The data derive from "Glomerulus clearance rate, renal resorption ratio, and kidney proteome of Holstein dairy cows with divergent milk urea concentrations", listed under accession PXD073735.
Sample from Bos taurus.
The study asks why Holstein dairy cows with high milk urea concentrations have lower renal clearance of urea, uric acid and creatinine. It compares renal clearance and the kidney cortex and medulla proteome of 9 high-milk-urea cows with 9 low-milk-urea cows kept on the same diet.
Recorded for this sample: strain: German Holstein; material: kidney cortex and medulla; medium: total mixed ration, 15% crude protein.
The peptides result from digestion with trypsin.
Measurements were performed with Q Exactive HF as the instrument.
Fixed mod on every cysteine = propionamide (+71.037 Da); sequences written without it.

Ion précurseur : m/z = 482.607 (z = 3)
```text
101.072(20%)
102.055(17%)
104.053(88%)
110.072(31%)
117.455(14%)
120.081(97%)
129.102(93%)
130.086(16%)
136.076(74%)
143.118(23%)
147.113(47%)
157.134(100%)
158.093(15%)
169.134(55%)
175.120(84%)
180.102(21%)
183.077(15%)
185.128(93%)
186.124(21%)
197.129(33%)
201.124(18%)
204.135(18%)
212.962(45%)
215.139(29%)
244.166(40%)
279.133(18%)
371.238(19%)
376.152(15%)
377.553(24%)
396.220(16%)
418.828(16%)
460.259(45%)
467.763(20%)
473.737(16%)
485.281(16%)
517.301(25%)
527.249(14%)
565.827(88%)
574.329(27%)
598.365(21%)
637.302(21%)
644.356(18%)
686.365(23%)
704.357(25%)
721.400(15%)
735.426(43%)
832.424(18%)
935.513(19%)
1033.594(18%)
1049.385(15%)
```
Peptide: ALMPVAQHLNPVR [99%]
Calculated monoisotopic mass: 1444.7973 Da; Intensity explained: 48%; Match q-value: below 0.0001; From protein: 2-hydroxyacyl-CoA lyase 2 (ILVBL, A6QQT9); Protein positions: 437-449; Neutral mass: 1444.799 Da; Residues whose order the peaks leave open: A1-L2, A6-Q7, P11-V12
Annotated peaks:
- 101.072: Imm-Q
- 104.053: Imm-M
- 110.072: Imm-H
- 157.134: a2
- 158.093: y1-NH3
- 169.134: int(PV-CO)
- 175.120: y1
- 185.128: b2
- 186.124: y3 2+
- 197.129: int(PV)
- 371.238: y3
- 377.553: y10 3+
- 467.763: y8 2+
- 485.281: y4
- 517.301: y9 2+
- 565.827: y10 2+
- 598.365: y5
- 735.426: y6
- 1033.594: y9